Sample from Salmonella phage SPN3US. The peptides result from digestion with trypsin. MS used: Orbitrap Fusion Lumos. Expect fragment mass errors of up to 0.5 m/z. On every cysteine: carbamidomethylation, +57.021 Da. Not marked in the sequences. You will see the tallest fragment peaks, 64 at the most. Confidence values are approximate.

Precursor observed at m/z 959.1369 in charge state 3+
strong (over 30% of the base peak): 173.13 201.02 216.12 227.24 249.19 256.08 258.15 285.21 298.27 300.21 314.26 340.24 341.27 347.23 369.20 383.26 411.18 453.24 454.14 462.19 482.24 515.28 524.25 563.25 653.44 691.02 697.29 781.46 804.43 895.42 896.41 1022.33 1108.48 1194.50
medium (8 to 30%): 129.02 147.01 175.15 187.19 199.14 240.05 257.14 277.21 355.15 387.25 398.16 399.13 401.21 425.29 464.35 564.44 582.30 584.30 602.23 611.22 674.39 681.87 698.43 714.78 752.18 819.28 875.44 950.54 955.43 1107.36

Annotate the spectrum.
b2 (201.02) | b4-H2O (369.20) | y4 (462.19) | y5 (563.25) | y12++ (691.02) | y7 (804.43) | a2 (173.13) | b3 (300.21) | y3 (347.23) | y9 (1022.33) | b7-H2O (697.29) | b5 (515.28) | y1-H2O (129.02) | b4 (387.25) | y8 (875.44) | y1 (147.01) | b6 (602.23) | b6-H2O (584.30) | y14++ (819.28) | y5 iso1 (564.44)

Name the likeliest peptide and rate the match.
AEVSQSIPEILAEQQETM(+15.99)ALQTDAEK (0.99)